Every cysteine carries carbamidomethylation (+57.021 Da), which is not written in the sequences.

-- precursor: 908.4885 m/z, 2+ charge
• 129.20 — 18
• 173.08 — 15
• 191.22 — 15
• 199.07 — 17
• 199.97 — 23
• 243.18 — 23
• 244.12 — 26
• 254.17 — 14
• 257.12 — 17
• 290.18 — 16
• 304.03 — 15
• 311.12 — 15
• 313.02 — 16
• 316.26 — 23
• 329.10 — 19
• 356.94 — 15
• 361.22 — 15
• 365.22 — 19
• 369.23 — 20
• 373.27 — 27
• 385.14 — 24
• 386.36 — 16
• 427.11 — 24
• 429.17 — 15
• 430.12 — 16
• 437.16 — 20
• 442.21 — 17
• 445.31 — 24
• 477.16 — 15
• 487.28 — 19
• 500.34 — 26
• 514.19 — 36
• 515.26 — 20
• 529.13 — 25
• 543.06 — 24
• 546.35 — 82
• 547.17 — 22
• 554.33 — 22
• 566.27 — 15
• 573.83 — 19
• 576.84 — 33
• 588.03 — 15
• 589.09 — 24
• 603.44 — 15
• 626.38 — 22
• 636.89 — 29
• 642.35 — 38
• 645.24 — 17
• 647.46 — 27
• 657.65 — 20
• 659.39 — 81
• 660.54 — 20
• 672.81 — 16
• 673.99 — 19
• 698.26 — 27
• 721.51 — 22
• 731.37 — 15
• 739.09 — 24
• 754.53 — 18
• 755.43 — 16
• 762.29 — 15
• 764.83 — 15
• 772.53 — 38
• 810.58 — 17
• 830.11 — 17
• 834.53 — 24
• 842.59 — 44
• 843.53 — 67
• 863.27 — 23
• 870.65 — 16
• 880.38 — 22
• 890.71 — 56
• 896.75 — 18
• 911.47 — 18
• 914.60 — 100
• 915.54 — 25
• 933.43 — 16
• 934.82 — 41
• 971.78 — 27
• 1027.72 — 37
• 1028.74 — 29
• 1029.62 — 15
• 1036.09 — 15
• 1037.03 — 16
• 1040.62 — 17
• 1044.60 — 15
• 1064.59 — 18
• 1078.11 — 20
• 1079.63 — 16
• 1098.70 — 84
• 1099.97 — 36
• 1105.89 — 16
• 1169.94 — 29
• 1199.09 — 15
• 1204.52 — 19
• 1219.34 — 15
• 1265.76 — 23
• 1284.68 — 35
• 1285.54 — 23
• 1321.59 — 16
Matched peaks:
ion	m/z
a2	191.22
b3	290.18
y4	445.31
y10^2 or b6-H2O	514.19
y5	546.35
y5 M+1	547.17
b7	647.46
y6	659.39
y6 M+1	660.54
y7-H2O	754.53
y7	772.53
y8	843.53
y9	914.60
y9 M+1	915.54
y10	1027.72
y10 M+1	1028.74
b12	1044.60
y11	1098.70
y13	1284.68
y13 M+1	1285.54
Putative peptide: FAAGGQDAALAALITQAAR, probability 99%
Error: -0.8 ppm; Share of listed intensity explained: 32%; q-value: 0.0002; Observed mass: 1814.962 Da; Order not shown by the fragments: F1-A3, G4-Q6, Q16-R19

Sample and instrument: Sample species: Methylorubrum extorquens PA1. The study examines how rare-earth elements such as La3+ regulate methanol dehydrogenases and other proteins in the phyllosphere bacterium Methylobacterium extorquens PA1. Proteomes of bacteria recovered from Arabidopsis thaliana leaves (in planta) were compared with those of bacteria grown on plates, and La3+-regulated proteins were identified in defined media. The peptides result from digestion with trypsin. Which instrument and fragmentation? Orbitrap Fusion and HCD. Fragments were measured at unit resolution, so match them within 0.5 m/z.